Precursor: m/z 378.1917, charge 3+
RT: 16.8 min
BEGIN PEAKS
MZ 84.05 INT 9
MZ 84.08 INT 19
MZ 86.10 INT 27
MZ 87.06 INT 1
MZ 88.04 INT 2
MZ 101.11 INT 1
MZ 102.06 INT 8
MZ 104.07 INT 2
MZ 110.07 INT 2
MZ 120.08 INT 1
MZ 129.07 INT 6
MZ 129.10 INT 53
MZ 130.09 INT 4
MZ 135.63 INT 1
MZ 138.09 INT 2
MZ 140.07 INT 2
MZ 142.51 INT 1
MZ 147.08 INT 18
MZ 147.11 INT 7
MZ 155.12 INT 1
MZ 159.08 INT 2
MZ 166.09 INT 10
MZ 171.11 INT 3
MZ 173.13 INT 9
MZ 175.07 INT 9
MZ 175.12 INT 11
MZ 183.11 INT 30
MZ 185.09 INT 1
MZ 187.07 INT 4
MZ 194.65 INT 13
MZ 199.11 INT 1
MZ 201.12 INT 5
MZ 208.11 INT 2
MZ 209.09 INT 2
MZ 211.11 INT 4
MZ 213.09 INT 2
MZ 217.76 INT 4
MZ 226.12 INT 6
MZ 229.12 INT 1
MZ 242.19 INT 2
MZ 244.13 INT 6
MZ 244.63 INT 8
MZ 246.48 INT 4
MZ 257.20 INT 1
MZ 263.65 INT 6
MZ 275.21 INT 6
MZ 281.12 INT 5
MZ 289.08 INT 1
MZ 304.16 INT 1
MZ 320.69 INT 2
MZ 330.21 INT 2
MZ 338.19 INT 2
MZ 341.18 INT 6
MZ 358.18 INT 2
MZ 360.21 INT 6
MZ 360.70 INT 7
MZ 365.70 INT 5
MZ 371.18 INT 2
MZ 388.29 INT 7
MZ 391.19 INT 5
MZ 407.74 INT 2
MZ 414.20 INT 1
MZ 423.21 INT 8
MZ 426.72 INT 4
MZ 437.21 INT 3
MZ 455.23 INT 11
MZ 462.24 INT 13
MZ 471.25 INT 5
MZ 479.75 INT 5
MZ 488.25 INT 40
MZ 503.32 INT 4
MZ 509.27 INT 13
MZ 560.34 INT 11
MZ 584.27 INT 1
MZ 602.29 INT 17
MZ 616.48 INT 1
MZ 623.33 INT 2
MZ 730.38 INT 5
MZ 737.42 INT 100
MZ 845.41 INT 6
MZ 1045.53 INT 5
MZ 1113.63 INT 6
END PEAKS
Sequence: SSIDKNPSER (very high)
Formula: C45H77N15O19 | Calculated mass: 1131.5520 Da | Mass error: +1.1 ppm | Explained intensity: 36% | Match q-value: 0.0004 | Protein: Brefeldin A-inhibited guanine nucleotide-exchange protein 2 (ARFGEF2, Q9Y6D5) | Protein positions: 1513-1522 | Species: Homo sapiens | Observed mass: 1131.553 Da | Order not shown by the fragments: none
Matched peaks: y1 at 175.12, y2 at 304.16, y3 at 391.19, y4 at 488.25, y4^2 at 244.63, y5 at 602.29, y6 at 730.38, y6^2 at 365.70, y7 at 845.41, y7^2 at 423.21, y8^2 at 479.75, y9 at 1045.53, b2 at 175.07, y5-H2O at 584.27, y7-H2O^2 at 414.20, y8-NH3^2 at 471.25, a2 at 147.08, internal DKNP at 455.23, Imm-E-H2O at 84.05, Imm-K-NH3 at 84.08, Imm-L/I at 86.10, Imm-N at 87.06, Imm-D at 88.04, Imm-K at 101.11, Imm-E at 102.06

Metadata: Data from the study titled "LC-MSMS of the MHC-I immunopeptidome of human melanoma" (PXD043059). Sample from Homo sapiens. Peptides analyzed as is, no protease digest. These spectra were measured on orbitrap.